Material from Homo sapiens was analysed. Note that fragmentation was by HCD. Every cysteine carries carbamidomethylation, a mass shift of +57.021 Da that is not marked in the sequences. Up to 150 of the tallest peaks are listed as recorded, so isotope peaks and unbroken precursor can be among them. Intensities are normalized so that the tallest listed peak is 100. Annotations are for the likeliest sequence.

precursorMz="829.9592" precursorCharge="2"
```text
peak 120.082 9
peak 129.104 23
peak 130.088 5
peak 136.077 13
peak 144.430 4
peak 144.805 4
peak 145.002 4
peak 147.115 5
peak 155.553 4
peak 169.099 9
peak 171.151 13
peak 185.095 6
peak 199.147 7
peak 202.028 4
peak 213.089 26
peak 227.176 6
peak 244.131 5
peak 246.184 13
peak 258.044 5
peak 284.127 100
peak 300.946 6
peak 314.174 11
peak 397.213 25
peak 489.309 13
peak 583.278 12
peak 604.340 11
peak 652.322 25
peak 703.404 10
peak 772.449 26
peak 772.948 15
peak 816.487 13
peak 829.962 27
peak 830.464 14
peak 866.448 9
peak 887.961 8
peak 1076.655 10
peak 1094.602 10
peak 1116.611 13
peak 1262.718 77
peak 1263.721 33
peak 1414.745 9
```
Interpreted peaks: 120.082 imm. F | 129.104 y_1-H2O+ | 130.088 y_1-NH3+ | 147.115 y_1+ | 169.099 int PA | 185.095 a_2+ | 213.089 b_2+ | 244.131 int DK | 246.184 y_2+ | 284.127 b_3+ | 397.213 b_4+ | 489.309 y_4+ | 583.278 b_6+ | 604.340 y_5+ | 703.404 y_6+ | 772.449 y_14++ | 772.948 y_14++ iso1 | 816.487 y_7+ | 829.962 precursor++ | 830.464 precursor++ iso1 | 1076.655 y_9+ | 1262.718 y_11+ | 1263.721 y_11+ iso1
Proposed sequence: DPAIGEFILVDKDVK, 99%
Molecular formula: C76H123N17O24
Error: +6.7 ppm
From protein: Fructose-1,6-bisphosphatase 1 (FBP1, P09467)
Organism: Homo sapiens